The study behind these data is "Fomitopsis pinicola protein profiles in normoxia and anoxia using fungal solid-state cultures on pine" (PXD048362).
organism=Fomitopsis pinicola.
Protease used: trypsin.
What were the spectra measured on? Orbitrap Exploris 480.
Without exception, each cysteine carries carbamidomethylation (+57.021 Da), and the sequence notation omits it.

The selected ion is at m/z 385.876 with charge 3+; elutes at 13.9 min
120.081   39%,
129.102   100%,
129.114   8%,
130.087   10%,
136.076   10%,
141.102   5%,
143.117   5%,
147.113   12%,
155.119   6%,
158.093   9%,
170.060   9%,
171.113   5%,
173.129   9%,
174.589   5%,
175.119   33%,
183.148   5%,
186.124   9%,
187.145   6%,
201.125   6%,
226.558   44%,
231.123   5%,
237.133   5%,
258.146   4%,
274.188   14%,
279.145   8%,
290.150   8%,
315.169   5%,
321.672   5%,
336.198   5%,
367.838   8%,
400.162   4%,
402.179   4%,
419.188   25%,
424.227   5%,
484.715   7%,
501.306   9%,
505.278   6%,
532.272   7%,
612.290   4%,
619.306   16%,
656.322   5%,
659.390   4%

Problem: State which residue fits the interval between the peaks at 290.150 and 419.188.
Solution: The step is 129.038; glutamate (E) has residue mass 129.043 and matches it.

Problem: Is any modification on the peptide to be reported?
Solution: No modification to report.

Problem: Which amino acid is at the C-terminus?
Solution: It is arginine (R).

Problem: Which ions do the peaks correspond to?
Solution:
175.12: y1
290.15: y2
419.19: y3
532.27: y4
619.31: y5
424.23: b4
158.09: y1-NH3
129.11: R immonium

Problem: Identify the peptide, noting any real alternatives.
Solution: KHSALSIEDR
ID confidence: 99%
Alternative assignments: nothing close

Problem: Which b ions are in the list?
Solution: b4.